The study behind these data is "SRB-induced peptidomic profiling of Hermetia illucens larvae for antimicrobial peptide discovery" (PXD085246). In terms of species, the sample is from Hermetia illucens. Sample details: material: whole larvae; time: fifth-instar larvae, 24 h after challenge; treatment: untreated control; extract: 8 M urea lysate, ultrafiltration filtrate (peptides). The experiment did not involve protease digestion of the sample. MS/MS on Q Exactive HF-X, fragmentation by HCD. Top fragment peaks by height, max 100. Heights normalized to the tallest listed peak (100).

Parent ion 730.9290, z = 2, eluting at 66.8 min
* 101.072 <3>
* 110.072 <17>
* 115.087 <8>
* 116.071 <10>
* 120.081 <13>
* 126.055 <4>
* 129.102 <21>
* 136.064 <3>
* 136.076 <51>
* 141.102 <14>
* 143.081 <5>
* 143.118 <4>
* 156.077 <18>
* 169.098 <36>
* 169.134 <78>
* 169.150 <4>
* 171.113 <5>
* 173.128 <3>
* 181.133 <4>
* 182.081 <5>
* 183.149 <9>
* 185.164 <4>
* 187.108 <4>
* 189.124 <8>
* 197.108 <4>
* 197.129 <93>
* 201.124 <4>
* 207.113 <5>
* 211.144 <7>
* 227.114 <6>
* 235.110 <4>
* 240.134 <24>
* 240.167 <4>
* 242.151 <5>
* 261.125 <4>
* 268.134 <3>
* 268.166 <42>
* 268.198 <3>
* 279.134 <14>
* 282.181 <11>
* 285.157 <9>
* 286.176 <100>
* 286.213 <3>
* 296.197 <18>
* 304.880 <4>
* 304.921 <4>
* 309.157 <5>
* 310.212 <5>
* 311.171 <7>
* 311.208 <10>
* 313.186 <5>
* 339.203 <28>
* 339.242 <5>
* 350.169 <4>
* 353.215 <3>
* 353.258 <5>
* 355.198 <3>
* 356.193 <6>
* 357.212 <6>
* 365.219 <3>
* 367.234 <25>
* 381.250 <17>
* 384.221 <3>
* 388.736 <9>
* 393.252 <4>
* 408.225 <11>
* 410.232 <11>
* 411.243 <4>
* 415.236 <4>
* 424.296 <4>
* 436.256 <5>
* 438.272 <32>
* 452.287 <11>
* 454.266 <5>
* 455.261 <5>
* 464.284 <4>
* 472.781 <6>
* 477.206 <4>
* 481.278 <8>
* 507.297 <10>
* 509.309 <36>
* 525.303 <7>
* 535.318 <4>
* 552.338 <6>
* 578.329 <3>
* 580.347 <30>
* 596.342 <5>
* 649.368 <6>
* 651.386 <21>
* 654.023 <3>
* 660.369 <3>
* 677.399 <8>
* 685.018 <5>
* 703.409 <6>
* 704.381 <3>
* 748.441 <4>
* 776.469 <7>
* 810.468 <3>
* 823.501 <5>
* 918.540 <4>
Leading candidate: AAPVVAAAPAVVSAPVA
Chance of being right: 99%
Modifications: none
Calculated mass: 1459.8399 Da
Precursor mass error: +2.5 ppm
Bond coverage: 12 of 16
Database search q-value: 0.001
Source protein: Calphotin-like (HERILL_LOCUS5707, A0A7R8UL47)
Precursor neutral mass: 1459.843 Da
Ion assignments:
- 115.087: a2
- 143.081: b2
- 171.113: y2-H2O
- 189.124: y2
- 240.134: b3
- 242.151: internal-VAA
- 268.166: y3-H2O
- 286.176: y3
- 296.197: internal-PVV
- 311.171: internal-AAAP
- 311.208: a4
- 313.186: internal-VAAA
- 339.203: b4
- 355.198: internal-VSAP
- 357.212: y4
- 367.234: internal-APVV
- 438.272: b5
- 454.266: internal-PAVVS
- 509.309: b6
- 525.303: y6-H2O
- 580.347: b7
- 651.386: b8
- 748.441: b9
- 810.468: y9
- 918.540: b11